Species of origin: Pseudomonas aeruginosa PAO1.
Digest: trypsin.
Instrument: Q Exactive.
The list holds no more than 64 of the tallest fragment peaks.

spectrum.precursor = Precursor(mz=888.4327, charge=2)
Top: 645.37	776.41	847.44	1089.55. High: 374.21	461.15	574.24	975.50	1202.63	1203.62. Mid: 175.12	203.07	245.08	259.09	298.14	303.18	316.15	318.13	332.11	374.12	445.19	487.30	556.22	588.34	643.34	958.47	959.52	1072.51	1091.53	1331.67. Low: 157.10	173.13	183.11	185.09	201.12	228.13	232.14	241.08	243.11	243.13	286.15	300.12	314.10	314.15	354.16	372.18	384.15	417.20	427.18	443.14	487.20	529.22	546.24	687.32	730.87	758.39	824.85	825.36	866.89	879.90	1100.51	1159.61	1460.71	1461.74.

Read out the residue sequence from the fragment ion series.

Given a precursor m/z of 888.4327 and a charge of 2+, the neutral mass equals 1774.851 Da.

y series, read from the C-terminus, starting from water plus a proton (19.018):
y1 175.12: +156.10 = R
y2 303.18: +128.06 = Q
y3 374.21: +71.03 = A
y4 487.30: +113.09 = L/I
y5 588.34: +101.04 = T
y6 645.37: +57.03 = G
y7 776.41: +131.04 = M
y8 847.44: +71.03 = A
y9 975.50: +128.06 = Q
y10 1089.55: +114.05 = N
y11 1202.63: +113.08 = L/I
y12 1331.67: +129.04 = E
y13 1460.71: +129.04 = E
From the final y ion to the whole peptide (MH+): 315.15 = a gap, left open

The b series is read from the N-terminus and starts from a proton (1.007):
b2 201.12: +200.11 = possibly L/I + S, or T + V
b3 316.15: +115.03 = D
b4 445.19: +129.04 = E
b5 574.24: +129.05 = E
b6 687.32: +113.08 = L/I

Combined: {200.11}DEELNQAMGTLAQR. These steps give only the mass of each gap. Leu and Ile weigh the same, so both are written L.

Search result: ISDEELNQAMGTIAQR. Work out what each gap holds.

IS weighs 200.116, for the gap of 200.11.
Whole peptide: calculated 1774.852 Da, measured 1774.851.

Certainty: confident
Peak assignments:
a_2: 173.13
y_1: 175.12
b_2-H2O: 183.11
b_2: 201.12
int SD: 203.07
int LN: 228.13
int EE-H2O: 241.08
int NQ: 243.11
int EL: 243.13
int DE: 245.08
int EE: 259.09
y_2-NH3: 286.15
b_3-H2O: 298.14
y_2: 303.18
int SDE-H2O: 314.10
int NQA: 314.15
b_3: 316.15
int SDE: 332.11
int EEL-H2O: 354.16
int EEL: 372.18
int DEE: 374.12
y_3: 374.21
a_4: 417.20
b_4-H2O: 427.18
b_4: 445.19
int SDEE: 461.15
int DEEL: 487.20
y_4: 487.30
a_5: 546.24
b_5-H2O: 556.22
b_5: 574.24
y_5: 588.34
y_6: 645.37
b_6: 687.32
y_7: 776.41
y_8: 847.44
y_9-NH3: 958.47
y_9: 975.50
y_10-NH3: 1072.51
y_10: 1089.55
y_11: 1202.63
y_12: 1331.67
y_13: 1460.71